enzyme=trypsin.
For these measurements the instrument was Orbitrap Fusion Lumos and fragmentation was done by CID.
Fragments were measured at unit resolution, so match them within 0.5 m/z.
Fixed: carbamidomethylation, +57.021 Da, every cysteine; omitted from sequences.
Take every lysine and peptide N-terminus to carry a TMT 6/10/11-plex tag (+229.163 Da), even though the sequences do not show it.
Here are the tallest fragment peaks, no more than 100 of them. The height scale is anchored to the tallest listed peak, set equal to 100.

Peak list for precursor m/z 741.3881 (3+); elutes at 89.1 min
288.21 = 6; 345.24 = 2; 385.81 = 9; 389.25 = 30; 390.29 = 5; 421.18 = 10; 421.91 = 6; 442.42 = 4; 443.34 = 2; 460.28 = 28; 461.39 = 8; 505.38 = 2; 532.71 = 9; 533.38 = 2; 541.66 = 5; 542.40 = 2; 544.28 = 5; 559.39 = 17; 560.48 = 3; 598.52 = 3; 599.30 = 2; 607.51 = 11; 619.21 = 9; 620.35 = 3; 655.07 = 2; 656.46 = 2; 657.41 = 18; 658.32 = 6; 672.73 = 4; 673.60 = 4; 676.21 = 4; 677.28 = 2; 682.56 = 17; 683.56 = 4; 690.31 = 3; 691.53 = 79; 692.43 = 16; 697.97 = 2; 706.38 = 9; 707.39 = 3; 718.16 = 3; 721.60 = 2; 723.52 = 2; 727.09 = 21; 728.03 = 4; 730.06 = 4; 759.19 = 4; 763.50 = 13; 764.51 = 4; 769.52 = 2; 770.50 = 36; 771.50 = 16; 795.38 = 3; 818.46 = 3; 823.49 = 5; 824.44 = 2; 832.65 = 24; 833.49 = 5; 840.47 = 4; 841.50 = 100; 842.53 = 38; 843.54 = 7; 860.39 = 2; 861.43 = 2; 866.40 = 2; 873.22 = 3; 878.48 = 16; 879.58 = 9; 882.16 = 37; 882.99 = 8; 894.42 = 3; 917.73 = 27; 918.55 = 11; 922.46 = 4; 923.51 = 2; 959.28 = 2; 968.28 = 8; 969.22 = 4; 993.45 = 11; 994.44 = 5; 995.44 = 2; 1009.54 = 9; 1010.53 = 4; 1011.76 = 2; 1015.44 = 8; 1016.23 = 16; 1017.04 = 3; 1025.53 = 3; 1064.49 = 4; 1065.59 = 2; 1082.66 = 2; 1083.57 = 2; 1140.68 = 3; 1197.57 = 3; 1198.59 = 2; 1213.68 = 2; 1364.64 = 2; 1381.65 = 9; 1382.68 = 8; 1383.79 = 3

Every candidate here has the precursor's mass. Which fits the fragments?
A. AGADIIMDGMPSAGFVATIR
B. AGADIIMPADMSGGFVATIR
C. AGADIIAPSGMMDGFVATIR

Best fit: C

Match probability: 0.99
Explained peaks:
288.21: y2
385.81: b6 2+
389.25: y3
390.29: y3 isotope
460.28: y4
461.39: y4 isotope
532.71: b10-H2O 2+
544.28: b4
559.39: y5
560.48: y5 isotope
607.51: b11 2+
657.41: b5
658.32: b5 isotope
682.56: y13-H2O 2+
691.53: y13 2+
706.38: y6
707.39: y6 isotope
727.09: y14 2+
763.50: y7
764.51: y7 isotope
770.50: b6
771.50: b6 isotope
832.65: b15 2+
841.50: b7
842.53: b7 isotope
878.48: y8
879.58: y8 isotope
882.16: b16 2+
917.73: b17 2+
968.28: b18 2+
1009.54: y9
1010.53: y9 isotope
1015.44: b19-H2O 2+
1025.53: b9
1082.66: b10
1140.68: y10
1197.57: y11
1198.59: y11 isotope
1213.68: b11
1381.65: y13
1382.68: y13 isotope